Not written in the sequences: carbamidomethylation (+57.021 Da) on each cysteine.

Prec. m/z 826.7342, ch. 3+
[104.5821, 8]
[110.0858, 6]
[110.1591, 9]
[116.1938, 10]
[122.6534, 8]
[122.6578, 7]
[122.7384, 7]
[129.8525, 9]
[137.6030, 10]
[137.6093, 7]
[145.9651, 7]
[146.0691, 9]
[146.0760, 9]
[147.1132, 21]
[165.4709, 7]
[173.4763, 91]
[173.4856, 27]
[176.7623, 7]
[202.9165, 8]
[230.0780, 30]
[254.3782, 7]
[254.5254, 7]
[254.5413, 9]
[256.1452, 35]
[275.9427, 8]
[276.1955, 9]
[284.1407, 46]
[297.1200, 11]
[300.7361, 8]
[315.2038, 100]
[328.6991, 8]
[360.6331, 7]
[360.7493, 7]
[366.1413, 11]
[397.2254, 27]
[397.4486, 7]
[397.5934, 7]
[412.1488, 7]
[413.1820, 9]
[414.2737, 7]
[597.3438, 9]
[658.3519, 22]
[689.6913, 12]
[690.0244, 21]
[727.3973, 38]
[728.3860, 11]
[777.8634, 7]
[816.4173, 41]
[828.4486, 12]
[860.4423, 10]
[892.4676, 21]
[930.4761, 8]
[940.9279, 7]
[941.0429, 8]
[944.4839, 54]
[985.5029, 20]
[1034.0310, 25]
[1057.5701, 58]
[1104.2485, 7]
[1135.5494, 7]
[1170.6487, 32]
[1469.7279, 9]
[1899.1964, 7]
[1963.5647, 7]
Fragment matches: y1+ at 147.1132, y3+ at 315.2038, y4+ at 414.2737, y16++ at 892.4676, y17++ at 985.5029, y18++ at 1034.0310, b4+ at 297.1200, b5+ at 412.1488
Top candidate: [-17.0265]-QAGGDPWETVGDRLEQDQVVPAK - 0.90
Modified residues: cyclisation to pyroglutamate on the N-terminus; Molecular formula: C107H164N30O38; Calculated mass: 2477.1823 Da; Error: -0.6 ppm; Bond coverage: 7 of 22; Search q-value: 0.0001; Species: Nitratidesulfovibrio vulgaris; Precursor neutral mass: 2477.181 Da; Order taken from the database: Q1-G4, E8-V19, P21-A22
Probable second peptide in the scan: LSPWILQGTPEASVR [z=2] - b5+ at 597.3438, y6+ at 658.3519, y9+ at 944.4839, y10+ at 1057.5701, y11+ at 1170.6487

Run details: This sample is of Nitratidesulfovibrio vulgaris str. Hildenborough origin. Sample details: strain: Hildenborough DSM 644; material: whole cell pellet; treatment: no sulfamethoxazole; dose: 0 µM; medium: hydrogen, acetate, sulfate; time: day 31, late stationary phase; extract: tryptic digest of crude extract. Enzyme: trypsin. The peptide ions were fragmented by HCD; the mass spectrometer was Orbitrap Fusion.